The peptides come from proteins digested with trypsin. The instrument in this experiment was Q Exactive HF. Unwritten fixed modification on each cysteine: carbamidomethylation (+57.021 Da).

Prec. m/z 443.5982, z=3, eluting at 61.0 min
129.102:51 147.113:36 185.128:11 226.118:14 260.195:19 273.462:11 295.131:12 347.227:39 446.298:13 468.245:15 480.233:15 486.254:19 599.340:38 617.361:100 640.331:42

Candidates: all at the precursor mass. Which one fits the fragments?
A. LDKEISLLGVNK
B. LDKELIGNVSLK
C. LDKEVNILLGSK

B, i.e. LDKELIGNVSLK. b and y ion matches: 3 for A, 7 for B and 2 for C.

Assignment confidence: confident, 99%
Labelled peaks:
y(1) 147.113
y(2) 260.195
y(3) 347.227
y(4) 446.298
y(6) 617.361
b(4) 486.254
b(5) 599.340
y(1)-H2O 129.102
b(4)-H2O 468.245